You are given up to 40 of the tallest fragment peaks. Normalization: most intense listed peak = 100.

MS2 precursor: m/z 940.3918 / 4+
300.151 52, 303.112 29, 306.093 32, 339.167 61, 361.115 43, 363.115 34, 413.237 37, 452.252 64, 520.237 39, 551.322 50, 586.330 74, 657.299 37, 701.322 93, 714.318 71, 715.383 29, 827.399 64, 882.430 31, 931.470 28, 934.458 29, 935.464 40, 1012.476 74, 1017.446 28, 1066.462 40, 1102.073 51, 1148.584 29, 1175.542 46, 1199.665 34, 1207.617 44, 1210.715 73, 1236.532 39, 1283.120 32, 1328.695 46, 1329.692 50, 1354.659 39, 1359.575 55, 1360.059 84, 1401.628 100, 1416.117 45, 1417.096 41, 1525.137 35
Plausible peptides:
  MACGAEFSMIM(+15.99)D(-18.01)CKGNLYSFGCPEYGQLGHNSDGK [0.15]
  MACGAEFSMIM(+15.99)DCKGNLYS(-18.01)FGCPEYGQLGHNSDGK [0.10]
  other [0.75]
Positional isomers that this scan does not fully resolve.
Identified fragments under the best match: 520.237 (y5), 657.299 (y6 +H), 714.318 (y7 +G), 827.399 (y8 +L), 1012.476 (y10 +GQ), 1175.542 (y11 +Y), 1401.628 (y13 +PE), 701.322 (y13++), 1359.575 (y25++), 1416.117 (y26++ +I), 1525.137 (y28++ +SM), 306.093 (b3 +MAC), 363.115 (b4 +G), 303.112 (int. ACGA), 361.115 (int. CGAE)

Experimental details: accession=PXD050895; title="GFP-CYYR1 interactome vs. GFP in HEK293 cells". The analysed material came from Homo sapiens. Sample details: strain: HEK293; material: cell lysate; extract: GFP-Trap affinity pull-down. The digesting enzyme was trypsin. Fragmentation by HCD; spectra measured on Q Exactive HF-X.